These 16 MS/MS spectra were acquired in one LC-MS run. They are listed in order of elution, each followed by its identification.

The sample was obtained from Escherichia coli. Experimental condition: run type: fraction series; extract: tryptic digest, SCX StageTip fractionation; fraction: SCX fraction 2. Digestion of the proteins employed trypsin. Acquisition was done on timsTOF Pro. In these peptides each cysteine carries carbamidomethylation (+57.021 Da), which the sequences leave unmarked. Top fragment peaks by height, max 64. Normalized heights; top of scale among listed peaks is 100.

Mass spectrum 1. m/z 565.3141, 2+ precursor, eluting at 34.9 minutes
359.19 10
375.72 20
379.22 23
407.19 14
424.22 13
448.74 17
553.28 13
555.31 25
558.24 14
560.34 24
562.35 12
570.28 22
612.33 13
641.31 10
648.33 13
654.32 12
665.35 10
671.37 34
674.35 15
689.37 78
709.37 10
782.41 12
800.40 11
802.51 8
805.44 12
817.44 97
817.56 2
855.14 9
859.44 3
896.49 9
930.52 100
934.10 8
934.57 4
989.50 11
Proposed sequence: AQLQEIAQTK [good, 90%]
Calculated mass: 1128.6139 Da | Explained intensity: 58% | Cleavages seen: 4 of 9 | Source protein: Large ribosomal subunit protein uL11 (rplK, P0A7J9) | Order taken from the database: A1-Q2, I6-K10
Fragment assignments: 359.19: y3-NH3 | 424.22: b4-NH3 | 560.34: y5 | 570.28: b5 | 665.35: b6-H2O | 671.37: y6-H2O | 689.37: y6 | 800.40: y7-NH3 | 817.44: y7 | 930.52: y8

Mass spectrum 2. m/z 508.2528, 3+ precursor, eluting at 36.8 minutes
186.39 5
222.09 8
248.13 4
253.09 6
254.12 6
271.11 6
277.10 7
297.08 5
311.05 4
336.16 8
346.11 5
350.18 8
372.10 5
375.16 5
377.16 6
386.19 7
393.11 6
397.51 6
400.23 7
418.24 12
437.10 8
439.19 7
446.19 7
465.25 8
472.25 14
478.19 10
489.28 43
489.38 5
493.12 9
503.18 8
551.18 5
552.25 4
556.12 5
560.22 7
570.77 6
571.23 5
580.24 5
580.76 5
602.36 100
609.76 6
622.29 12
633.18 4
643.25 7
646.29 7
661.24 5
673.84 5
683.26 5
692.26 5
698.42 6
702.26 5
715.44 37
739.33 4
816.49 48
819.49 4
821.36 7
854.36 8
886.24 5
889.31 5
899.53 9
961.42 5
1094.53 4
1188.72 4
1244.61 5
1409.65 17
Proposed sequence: LTDDDM(ox)TIIEGKR [firm, 99%]
Calculated mass: 1521.7345 Da | Explained intensity: 47% | Cleavages seen: 6 of 12 | Source protein: UPF0337 protein YjbJ (yjbJ, P68207) | Order taken from the database: T2-D5, E10-R13
Fragment assignments: 472.25: y4-NH3 | 489.28: y4 | 560.22: b5 | 602.36: y5 | 646.29: y11-NH3++ | 698.42: y6-NH3 | 715.44: y6 | 816.49: y7 | 899.53: y8-CH4SO | 1244.61: y11-CH4SO | 1409.65: y12

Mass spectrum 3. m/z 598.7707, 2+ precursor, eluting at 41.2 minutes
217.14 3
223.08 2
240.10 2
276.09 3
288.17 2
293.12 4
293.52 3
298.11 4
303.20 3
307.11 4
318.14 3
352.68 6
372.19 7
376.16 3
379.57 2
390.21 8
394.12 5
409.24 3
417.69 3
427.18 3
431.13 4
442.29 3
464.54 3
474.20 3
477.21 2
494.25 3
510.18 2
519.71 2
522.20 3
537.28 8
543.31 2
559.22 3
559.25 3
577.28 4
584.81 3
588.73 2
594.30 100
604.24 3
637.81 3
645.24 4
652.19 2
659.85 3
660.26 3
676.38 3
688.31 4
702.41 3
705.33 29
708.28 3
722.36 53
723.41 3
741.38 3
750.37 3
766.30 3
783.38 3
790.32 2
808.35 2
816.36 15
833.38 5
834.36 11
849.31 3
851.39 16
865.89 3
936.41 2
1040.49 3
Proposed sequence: (pyro)-QAYEQGFSQR [firm, 99%]
Calculated mass: 1195.5258 Da | Explained intensity: 60% | Cleavages seen: 5 of 9 | Source protein: G/U mismatch-specific DNA glycosylase (mug, Q8XAN4) | Order taken from the database: Q1-Y3, S8-R10
Fragment assignments: 318.14: a3 | 352.68: y6-H2O++ | 390.21: y3 | 417.69: y7-NH3++ | 537.28: y4 | 577.28: y5-NH3 | 594.30: y5 | 660.26: b6 | 705.33: y6-NH3 | 722.36: y6 | 833.38: y7-H2O | 834.36: y7-NH3 | 851.39: y7

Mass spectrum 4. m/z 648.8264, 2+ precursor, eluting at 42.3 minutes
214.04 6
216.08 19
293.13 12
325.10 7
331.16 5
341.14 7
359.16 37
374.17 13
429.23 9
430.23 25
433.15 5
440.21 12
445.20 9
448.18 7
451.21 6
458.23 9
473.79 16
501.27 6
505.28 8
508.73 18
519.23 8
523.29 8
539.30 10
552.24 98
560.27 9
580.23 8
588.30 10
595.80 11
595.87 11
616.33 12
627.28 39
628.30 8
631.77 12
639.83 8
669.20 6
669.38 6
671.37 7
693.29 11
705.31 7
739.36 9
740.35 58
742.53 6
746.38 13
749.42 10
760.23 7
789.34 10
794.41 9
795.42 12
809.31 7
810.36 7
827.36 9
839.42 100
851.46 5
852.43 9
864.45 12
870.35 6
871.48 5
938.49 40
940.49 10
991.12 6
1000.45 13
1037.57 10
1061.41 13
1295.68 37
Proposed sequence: AGTEVAAAHAGWR [good, 90%]
Calculated mass: 1295.6371 Da | Explained intensity: 26% | Cleavages seen: 3 of 12 | Source protein: Purine nucleoside phosphorylase YfiH (yfiH, P33644) | Order taken from the database: A1-E4, A6-A10, G11-R13
Fragment assignments: 331.16: a4 | 341.14: b4-H2O | 359.16: b4 | 430.23: a5 | 440.21: b10++ | 458.23: b5 | 639.83: parent-H2O++ | 839.42: y8 | 938.49: y9

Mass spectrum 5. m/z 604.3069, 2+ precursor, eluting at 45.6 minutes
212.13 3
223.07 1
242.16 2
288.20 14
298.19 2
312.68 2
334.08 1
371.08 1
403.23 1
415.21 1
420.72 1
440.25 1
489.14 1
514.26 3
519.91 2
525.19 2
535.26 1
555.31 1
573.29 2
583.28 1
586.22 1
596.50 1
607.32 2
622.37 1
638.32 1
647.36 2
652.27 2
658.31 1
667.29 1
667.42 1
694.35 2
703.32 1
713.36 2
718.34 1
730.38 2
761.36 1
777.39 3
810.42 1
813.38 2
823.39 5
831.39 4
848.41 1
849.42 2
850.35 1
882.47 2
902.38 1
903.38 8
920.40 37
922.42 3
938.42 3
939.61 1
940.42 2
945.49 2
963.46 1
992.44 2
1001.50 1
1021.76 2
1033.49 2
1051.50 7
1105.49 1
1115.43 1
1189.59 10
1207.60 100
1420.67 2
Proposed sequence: RIDESGFDIR [firm, 99%]
Calculated mass: 1206.5993 Da | Explained intensity: 67% | Cleavages seen: 9 of 9 | Source protein: Ribulose-phosphate 3-epimerase (rpe, P0AG09) | Order taken from the database: none
Fragment assignments: 288.20: y2 | 403.23: y3 | 514.26: b4 | 583.28: b5-H2O | 607.32: y5 | 658.31: b6 | 694.35: y6 | 823.39: y7 | 902.38: b8-H2O | 903.38: b8-NH3 | 920.40: b8 | 938.42: y8 | 1033.49: b9 | 1051.50: y9 | 1207.60: parent

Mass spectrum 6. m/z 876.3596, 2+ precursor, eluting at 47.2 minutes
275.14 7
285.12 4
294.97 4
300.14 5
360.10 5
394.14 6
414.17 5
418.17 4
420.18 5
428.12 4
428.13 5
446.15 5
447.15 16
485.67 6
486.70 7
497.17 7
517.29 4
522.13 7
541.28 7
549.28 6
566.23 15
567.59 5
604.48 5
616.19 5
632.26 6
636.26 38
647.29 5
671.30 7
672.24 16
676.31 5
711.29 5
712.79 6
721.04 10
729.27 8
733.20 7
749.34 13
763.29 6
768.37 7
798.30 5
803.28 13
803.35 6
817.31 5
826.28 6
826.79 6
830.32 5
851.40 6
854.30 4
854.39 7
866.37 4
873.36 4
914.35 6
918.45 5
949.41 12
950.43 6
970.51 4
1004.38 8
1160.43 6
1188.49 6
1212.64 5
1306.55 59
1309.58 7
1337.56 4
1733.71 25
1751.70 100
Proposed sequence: SGADDPEMAEIAEECK [good, 90%]
Calculated mass: 1750.7026 Da | Explained intensity: 45% | Cleavages seen: 6 of 15 | Source protein: Ribonucleoside-diphosphate reductase 1 subunit beta (nrdB, P69925) | Order taken from the database: S1-D4, P6-E7, A9-E10, A12-K16
Fragment assignments: 418.17: y3-H2O | 428.13: b5-H2O | 446.15: b5 | 636.26: y5 | 671.30: internal PEMAEI | 672.24: b7 | 711.29: y12++ | 749.34: y6 | 803.28: b8 | 949.41: y8 | 1306.55: y11 | 1751.70: parent

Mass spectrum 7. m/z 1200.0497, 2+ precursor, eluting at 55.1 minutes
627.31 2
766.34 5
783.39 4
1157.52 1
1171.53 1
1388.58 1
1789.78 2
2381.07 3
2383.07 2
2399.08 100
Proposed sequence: ALQGEQGVVECAYVEGDGQYAR [good, 90%]
Calculated mass: 2398.0859 Da | Explained intensity: 95% | Cleavages seen: 6 of 21 | Source protein: Malate dehydrogenase (mdh, P61891) | Order taken from the database: A1-Q6, G7-V8, V9-E10, Y13-E15, G16-R22
Fragment assignments: 627.31: b6 | 766.34: y7 | 783.39: b8 | 1157.52: y10 | 1171.53: b11 | 1388.58: y12 | 2399.08: parent

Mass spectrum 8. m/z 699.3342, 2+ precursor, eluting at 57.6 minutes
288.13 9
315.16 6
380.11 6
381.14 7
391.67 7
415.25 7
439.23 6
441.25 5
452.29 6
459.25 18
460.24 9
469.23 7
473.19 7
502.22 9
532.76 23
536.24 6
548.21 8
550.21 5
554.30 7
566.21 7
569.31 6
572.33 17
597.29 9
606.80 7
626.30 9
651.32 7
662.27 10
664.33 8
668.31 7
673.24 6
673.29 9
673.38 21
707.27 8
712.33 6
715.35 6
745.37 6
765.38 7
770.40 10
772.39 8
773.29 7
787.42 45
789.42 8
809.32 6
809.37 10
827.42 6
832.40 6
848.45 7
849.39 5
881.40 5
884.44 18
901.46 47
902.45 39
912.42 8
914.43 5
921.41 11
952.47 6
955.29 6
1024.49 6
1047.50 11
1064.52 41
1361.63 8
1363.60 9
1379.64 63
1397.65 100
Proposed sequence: EGFYNNTIFHR [firm, 99%]
Calculated mass: 1396.6524 Da | Explained intensity: 48% | Cleavages seen: 6 of 10 | Source protein: Peptidyl-prolyl cis-trans isomerase B (ppiB, P23869) | Order taken from the database: E1-F3, F9-R11
Fragment assignments: 459.25: y3 | 532.76: y8++ | 572.33: y4 | 597.29: y9-H2O++ | 626.30: y10-NH3++ | 673.38: y5 | 707.27: b6-H2O | 770.40: y6-NH3 | 787.42: y6 | 809.32: b7-NH3 | 884.44: y7-NH3 | 901.46: y7 | 921.41: b8-H2O | 1047.50: y8-NH3 | 1064.52: y8 | 1397.65: parent

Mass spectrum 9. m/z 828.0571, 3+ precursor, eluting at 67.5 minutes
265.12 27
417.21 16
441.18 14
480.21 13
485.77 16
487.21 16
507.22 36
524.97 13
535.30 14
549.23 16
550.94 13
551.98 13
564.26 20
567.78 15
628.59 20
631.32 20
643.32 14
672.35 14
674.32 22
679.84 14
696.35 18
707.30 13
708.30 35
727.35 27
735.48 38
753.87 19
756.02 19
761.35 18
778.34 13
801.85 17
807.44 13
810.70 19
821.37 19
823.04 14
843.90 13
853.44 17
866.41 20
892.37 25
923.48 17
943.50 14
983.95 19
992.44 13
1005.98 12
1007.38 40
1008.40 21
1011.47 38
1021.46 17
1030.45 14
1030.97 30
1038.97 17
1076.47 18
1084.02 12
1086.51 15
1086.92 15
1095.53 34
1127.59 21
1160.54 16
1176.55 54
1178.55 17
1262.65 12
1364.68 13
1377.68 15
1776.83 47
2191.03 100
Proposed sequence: YELGTAYGHIALSVDNAAEACEK [good, 90%]
Calculated mass: 2481.1482 Da | Explained intensity: 23% | Cleavages seen: 9 of 22 | Source protein: Lactoylglutathione lyase (gloA, P0AC82) | Order taken from the database: Y1-E2, G4-T5, A6-H9, I10-A11, L12-D15, A18-E19, A20-K23
Fragment assignments: 265.12: a2 | 507.22: y4 | 564.26: b5 | 679.84: b13-H2O++ | 707.30: y6 | 778.34: y7 | 843.90: b16-H2O++ | 892.37: y8 | 992.44: b9 | 1030.45: y20-NH3++ | 1038.97: y20++ | 1086.51: y21-H2O++ | 1095.53: y21++ | 1176.55: b11

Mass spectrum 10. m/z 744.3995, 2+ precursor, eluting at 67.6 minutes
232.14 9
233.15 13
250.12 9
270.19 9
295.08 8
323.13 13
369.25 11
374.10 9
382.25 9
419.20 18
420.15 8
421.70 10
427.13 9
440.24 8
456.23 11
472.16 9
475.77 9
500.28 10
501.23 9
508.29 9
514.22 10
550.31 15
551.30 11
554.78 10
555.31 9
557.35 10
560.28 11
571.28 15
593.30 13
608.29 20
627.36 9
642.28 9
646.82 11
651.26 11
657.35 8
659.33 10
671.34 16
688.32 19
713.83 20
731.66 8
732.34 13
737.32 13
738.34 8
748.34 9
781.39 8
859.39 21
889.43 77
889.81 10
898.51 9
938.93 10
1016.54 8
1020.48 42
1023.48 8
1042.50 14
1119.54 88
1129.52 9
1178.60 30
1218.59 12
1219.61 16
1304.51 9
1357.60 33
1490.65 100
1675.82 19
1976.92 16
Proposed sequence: GVLVVMNDTVLDGR [good, 90%]
Calculated mass: 1486.7814 Da | Explained intensity: 25% | Cleavages seen: 5 of 13 | Source protein: L-asparaginase 2 (ansB, P00805) | Order taken from the database: G1-L3, N7-D12, G13-R14
Fragment assignments: 232.14: y2 | 369.25: b4 | 560.28: y10++ | 657.35: y12-H2O++ | 889.43: y8 | 1020.48: y9 | 1119.54: y10 | 1218.59: y11

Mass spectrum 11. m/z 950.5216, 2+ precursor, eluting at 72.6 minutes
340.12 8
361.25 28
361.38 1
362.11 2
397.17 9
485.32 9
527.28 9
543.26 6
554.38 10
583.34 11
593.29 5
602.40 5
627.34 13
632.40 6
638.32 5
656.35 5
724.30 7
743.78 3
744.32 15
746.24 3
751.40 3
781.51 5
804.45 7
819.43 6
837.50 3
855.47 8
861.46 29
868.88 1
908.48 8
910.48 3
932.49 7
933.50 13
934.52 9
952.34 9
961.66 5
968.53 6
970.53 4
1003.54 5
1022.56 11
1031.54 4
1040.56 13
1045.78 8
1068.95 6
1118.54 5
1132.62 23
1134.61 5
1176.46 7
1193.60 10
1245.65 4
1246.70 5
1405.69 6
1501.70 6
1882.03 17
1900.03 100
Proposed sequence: LGQDQLLSLAGGDTAVTIK [good, 90%]
Calculated mass: 1899.0313 Da | Explained intensity: 47% | Cleavages seen: 7 of 18 | Source protein: Glycine betaine-binding protein YehZ (yehZ, P33362) | Order taken from the database: L1-L7, G12-D13, T14-V16, T17-K19
Fragment assignments: 361.25: y3 | 397.17: b4-NH3 | 632.40: y6 | 638.32: b6-NH3 | 751.40: b7-NH3 | 804.45: y8 | 855.47: b8 | 861.46: y9 | 932.49: y10 | 968.53: b9 | 1022.56: b10-NH3 | 1132.62: y12 | 1900.03: parent

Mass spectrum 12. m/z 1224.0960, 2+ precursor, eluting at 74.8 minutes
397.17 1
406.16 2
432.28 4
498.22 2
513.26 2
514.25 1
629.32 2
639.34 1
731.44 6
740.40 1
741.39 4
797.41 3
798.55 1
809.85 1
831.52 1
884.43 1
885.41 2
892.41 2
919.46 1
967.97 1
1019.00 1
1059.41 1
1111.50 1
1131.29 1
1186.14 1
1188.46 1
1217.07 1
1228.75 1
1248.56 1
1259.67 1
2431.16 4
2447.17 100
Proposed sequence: GEQVVNIGSQDM(ox)NDNVWLTLAK [good, 90%]
Calculated mass: 2446.1798 Da | Explained intensity: 77% | Cleavages seen: 6 of 21 | Source protein: L-asparaginase 2 (ansB, P00805) | Order taken from the database: G1-V5, N6-I7, Q10-V16, W17-L18, T19-K22
Fragment assignments: 397.17: b4-NH3 | 432.28: y4 | 513.26: b5 | 731.44: y6 | 740.40: b7 | 797.41: b8 | 884.43: b9 | 967.97: y17++ | 2447.17: parent

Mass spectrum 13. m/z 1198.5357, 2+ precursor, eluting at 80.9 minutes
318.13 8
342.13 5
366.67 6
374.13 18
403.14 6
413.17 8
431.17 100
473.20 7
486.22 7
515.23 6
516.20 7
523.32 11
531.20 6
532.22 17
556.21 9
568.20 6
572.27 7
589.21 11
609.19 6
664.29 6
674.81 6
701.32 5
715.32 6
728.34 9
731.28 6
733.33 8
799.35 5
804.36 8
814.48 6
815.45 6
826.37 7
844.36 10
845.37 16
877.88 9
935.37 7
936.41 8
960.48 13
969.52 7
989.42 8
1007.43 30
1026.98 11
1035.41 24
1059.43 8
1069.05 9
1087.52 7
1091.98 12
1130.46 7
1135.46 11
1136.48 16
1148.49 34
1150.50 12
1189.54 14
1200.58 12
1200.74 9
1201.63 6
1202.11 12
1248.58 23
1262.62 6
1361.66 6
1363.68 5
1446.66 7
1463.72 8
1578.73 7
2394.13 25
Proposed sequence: AAQSDEELYQIITDTEGTPDEA [good, 90%]
Calculated mass: 2395.0551 Da | Explained intensity: 44% | Cleavages seen: 8 of 21 | Source protein: Nitrogen regulatory protein (ptsN, P69829) | Order taken from the database: A1-D5, Q10-I11, T13-G17, P19-A22
Fragment assignments: 318.13: internal TDT | 342.13: internal PDE | 403.14: internal DTEG | 413.17: y4-H2O | 431.17: y4 | 473.20: b5 | 532.22: y5 | 731.28: b7 | 826.37: b8-H2O | 844.36: b8 | 989.42: b9-H2O | 1007.43: b9 | 1035.41: y10 | 1130.46: y11-H2O | 1148.49: y11 | 1189.54: parent-H2O++ | 1248.58: b11 | 1361.66: b12

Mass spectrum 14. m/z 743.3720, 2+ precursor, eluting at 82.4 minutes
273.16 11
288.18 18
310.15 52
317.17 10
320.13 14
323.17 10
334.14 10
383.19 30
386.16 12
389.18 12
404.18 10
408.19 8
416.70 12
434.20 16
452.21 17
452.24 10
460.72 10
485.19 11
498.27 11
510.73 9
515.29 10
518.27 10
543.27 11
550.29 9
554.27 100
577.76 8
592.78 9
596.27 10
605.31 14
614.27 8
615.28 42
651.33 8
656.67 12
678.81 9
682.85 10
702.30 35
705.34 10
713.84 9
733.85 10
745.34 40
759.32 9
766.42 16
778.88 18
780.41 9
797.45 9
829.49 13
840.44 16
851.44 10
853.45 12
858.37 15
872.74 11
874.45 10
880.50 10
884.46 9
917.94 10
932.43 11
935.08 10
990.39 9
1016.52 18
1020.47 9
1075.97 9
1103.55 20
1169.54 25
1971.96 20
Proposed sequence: (pyro)-QGITSYSLVPFPGH [good, 90%]
Calculated mass: 1484.7300 Da | Explained intensity: 36% | Cleavages seen: 6 of 13 | Source protein: Adenine phosphoribosyltransferase (apt, Q8XD48) | Order taken from the database: Q1-T4, L8-V9, P10-F11, P12-H14
Fragment assignments: 310.15: y3 | 383.19: b4 | 452.21: b5-H2O | 543.27: y10-H2O++ | 554.27: y5 | 615.28: b6-H2O | 702.30: b7-H2O | 766.42: y7 | 853.45: y8 | 1016.52: y9 | 1103.55: y10

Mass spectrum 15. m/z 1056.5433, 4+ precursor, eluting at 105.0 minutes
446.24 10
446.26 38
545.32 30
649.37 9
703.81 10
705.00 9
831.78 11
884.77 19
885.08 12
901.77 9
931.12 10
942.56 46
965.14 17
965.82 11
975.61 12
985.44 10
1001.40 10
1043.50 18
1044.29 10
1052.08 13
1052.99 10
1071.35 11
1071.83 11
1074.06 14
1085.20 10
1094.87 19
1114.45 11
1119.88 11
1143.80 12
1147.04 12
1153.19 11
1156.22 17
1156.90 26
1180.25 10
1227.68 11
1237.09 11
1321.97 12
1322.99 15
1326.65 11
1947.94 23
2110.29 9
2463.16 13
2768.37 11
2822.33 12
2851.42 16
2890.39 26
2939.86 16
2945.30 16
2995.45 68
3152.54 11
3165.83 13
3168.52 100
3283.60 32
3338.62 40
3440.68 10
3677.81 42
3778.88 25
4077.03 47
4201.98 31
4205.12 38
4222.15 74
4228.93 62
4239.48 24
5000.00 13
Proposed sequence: RISEETHHALTELSTNAGYPITETLSGSGDLGQVLVDAIK [good, 90%]
Calculated mass: 4222.1394 Da | Explained intensity: 31% | Cleavages seen: 11 of 39 | Source protein: Universal stress protein A (uspA, P0AED2) | Order taken from the database: R1-G18, Y19-T24, L25-S28, G29-D30, V34-L35, D37-A38
Fragment assignments: 446.26: y4 | 545.32: y5 | 884.77: b24+++ | 942.56: y9 | 1043.50: b9-H2O | 1156.22: b33+++ | 1227.68: y12 | 1321.97: b38+++ | 1326.65: b24++ | 1947.94: b18 | 3168.52: b30 | 3338.62: b32 | 4077.03: b39

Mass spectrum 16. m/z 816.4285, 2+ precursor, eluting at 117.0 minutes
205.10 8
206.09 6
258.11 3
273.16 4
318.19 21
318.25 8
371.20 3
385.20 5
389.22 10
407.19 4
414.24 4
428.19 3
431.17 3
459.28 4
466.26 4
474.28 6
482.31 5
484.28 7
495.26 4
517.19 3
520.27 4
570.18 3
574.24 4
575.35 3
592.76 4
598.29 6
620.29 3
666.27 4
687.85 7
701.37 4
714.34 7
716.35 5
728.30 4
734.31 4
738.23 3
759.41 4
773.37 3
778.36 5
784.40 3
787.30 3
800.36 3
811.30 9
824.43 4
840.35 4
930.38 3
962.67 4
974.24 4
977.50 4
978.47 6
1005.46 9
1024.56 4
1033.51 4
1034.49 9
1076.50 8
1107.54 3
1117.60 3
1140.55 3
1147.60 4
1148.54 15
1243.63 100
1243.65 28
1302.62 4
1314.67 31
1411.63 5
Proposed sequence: FGLAPLGCGWVIWR [good, 90%]
Calculated mass: 1630.8442 Da | Explained intensity: 24% | Cleavages seen: 5 of 13 | Order taken from the database: F1-G2, P5-L6, G7-V11, I12-R14
Fragment assignments: 205.10: b2 | 318.19: b3 | 389.22: b4 | 474.28: y3 | 1033.51: y8 | 1140.55: b11-H2O | 1243.65: y10 | 1314.67: y11